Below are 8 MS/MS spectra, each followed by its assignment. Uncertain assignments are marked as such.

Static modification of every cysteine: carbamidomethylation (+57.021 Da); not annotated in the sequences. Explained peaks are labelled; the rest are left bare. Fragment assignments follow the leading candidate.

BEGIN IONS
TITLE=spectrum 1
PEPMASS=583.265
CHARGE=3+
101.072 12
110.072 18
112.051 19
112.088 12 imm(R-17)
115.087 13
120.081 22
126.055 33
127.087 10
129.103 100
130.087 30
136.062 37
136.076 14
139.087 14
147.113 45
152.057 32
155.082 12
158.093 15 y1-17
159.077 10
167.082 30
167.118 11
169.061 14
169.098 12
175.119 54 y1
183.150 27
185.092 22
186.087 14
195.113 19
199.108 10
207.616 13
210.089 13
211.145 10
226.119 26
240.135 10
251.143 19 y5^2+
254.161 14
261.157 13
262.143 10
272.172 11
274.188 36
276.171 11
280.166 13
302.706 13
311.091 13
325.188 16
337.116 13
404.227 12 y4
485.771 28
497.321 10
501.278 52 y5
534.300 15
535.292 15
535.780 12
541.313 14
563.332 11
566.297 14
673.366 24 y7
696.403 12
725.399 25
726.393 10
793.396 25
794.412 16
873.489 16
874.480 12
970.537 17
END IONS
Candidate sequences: {"(+42.01)-SLRS(+79.97)LNT(+79.97)TTAPAASR": "speculative, 25%", "(+42.01)-SLRSLNT(+79.97)T(+79.97)TAPAASR": "speculative, 20%", "(+42.01)-SLRS(+79.97)LNTT(+79.97)TAPAASR": "speculative, 20%", "(+42.01)-S(+79.97)LRSLNT(+79.97)TTAPAASR": "speculative, 10%"}

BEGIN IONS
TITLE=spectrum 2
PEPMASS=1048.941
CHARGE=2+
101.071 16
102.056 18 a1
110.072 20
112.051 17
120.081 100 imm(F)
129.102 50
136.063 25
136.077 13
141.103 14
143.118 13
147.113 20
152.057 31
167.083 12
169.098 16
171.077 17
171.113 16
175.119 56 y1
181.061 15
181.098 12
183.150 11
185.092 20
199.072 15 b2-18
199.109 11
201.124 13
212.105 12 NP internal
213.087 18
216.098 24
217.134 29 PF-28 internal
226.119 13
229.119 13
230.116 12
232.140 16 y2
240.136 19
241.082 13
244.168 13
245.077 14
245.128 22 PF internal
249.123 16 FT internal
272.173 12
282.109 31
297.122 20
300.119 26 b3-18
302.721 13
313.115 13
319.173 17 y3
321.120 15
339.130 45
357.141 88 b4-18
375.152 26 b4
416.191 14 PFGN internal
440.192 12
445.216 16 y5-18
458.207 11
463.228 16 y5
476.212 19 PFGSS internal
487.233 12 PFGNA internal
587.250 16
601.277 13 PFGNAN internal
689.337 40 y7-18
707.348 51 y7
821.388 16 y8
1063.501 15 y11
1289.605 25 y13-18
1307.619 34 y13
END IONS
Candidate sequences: {"(+42.01)-SSTGFTS(+79.97)PFGNANPFGSSGR": "fair, 80%", "(+42.01)-SSTGFT(+79.97)SPFGNANPFGSSGR": "speculative, 5%"}

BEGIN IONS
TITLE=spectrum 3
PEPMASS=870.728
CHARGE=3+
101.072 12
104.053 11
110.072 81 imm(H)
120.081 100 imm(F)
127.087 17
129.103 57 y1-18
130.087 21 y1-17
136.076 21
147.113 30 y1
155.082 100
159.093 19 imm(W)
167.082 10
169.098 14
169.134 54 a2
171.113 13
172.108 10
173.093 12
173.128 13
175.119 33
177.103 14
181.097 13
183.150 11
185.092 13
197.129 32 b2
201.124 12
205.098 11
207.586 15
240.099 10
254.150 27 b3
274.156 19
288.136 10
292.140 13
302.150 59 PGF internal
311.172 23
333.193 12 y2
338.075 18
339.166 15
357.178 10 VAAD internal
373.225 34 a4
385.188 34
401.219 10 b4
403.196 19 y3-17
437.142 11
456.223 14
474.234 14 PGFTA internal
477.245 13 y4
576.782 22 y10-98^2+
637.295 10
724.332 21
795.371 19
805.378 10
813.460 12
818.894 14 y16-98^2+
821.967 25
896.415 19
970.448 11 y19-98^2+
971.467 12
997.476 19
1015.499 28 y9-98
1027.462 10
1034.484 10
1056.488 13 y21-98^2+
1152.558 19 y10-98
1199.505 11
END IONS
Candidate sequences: {"VPGFTATSDGAVAADHPDRTS(+79.97)GSWK": "tentative, 60%", "VPGFTATSDGAVAADHPDRT(+79.97)SGSWK": "speculative, 25%"}

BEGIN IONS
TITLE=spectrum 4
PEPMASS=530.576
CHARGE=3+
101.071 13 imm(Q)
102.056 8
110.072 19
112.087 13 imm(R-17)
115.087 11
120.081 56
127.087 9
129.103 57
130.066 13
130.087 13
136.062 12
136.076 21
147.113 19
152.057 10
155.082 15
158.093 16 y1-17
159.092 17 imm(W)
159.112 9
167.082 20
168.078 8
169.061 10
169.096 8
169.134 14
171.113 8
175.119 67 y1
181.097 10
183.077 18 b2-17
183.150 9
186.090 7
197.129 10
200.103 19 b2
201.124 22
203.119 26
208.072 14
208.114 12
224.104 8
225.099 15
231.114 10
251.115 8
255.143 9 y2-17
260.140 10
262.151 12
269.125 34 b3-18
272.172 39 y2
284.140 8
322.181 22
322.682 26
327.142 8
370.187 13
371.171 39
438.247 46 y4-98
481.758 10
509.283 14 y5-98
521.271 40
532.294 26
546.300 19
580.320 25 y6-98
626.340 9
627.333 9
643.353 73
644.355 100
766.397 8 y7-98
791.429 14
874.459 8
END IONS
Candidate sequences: {"AQSSPTGPWAAPS(+79.97)PR": "firm, 99%"}
Monoisotopic mass: 1588.7035 Da | Share of listed intensity explained: 27% | Cleavages seen: 3 of 14

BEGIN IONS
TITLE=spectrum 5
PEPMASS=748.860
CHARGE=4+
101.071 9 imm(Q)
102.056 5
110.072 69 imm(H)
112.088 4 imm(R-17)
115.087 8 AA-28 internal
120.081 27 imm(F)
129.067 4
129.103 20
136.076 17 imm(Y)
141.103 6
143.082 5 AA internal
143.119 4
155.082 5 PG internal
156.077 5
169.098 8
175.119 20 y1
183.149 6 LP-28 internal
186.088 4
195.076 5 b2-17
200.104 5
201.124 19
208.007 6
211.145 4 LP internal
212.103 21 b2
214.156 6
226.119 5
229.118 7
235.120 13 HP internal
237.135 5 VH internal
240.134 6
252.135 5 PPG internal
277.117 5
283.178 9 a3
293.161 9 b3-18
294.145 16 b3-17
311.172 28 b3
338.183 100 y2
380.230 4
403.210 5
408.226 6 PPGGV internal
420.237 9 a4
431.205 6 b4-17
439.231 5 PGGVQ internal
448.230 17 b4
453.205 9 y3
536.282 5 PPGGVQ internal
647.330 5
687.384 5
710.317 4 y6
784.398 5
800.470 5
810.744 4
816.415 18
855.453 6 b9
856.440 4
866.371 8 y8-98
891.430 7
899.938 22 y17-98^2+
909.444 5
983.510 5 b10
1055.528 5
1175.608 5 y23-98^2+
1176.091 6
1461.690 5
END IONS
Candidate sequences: {"NPVHPPGGVQLPGFRPVAAHS(+79.97)SAADDYR": "tentative, 50%", "NPVHPPGGVQLPGFRPVAAHSS(+79.97)AADDYR": "tentative, 40%"}

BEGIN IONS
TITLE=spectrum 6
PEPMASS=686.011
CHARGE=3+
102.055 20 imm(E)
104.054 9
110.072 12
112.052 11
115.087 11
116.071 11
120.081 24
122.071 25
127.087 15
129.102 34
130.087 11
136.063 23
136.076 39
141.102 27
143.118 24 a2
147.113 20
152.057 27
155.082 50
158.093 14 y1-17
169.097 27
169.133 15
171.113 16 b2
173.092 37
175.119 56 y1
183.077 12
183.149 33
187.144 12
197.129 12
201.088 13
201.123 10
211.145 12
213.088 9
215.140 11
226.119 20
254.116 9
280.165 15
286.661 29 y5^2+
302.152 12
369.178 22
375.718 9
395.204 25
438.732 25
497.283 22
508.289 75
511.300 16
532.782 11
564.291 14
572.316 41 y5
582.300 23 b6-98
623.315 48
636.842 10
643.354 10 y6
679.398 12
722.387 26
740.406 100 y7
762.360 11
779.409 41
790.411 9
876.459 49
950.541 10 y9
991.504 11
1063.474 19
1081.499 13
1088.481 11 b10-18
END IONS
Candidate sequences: {"GIARDS(+79.97)PVETPIPAPVSNR": "fair, 75%", "GIARDSPVET(+79.97)PIPAPVSNR": "speculative, 15%"}

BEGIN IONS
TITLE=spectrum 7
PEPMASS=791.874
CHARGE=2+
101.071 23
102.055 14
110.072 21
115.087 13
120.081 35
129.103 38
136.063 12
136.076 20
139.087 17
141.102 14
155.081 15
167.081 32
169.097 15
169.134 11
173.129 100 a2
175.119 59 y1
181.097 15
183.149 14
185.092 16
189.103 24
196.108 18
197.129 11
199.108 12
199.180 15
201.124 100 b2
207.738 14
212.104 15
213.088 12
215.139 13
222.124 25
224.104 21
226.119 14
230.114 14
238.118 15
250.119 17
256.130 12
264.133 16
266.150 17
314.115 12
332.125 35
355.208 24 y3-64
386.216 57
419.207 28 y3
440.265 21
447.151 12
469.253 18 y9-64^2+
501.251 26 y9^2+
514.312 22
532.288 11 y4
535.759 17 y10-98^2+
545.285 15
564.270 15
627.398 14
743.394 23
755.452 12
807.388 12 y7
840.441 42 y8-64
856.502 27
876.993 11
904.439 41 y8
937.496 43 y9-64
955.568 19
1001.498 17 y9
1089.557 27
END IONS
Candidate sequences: {"SLLTS(+79.97)PPSGMLPM(+15.99)R": "good, 85%", "SLLT(+79.97)SPPSGMLPM(+15.99)R": "speculative, 10%"}
Monoisotopic mass: 1581.7296 Da | Share of listed intensity explained: 37% | Cleavages seen: 7 of 13

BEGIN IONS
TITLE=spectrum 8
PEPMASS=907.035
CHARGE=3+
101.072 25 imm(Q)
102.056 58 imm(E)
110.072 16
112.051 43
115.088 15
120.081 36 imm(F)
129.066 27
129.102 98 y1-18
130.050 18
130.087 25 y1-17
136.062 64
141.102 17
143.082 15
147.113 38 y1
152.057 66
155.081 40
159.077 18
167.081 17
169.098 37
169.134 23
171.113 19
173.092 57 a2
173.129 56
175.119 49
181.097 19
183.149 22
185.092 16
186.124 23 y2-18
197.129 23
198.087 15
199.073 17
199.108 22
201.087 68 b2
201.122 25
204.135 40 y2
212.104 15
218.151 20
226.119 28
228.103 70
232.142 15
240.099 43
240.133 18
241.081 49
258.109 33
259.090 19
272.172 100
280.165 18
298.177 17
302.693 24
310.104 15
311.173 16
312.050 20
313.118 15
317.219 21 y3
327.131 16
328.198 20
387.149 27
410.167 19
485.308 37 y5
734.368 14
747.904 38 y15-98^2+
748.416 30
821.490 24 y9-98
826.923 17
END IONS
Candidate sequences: {"AEEQS(+79.97)EEEDPFADDKGPIS(+79.97)PALGK": "good, 90%"}
Monoisotopic mass: 2718.0987 Da | Share of listed intensity explained: 30% | Cleavages seen: 5 of 23

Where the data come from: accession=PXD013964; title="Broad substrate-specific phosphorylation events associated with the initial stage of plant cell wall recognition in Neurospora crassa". The biological source of the sample is Neurospora crassa. enzyme=trypsin. MS/MS acquired on Q Exactive.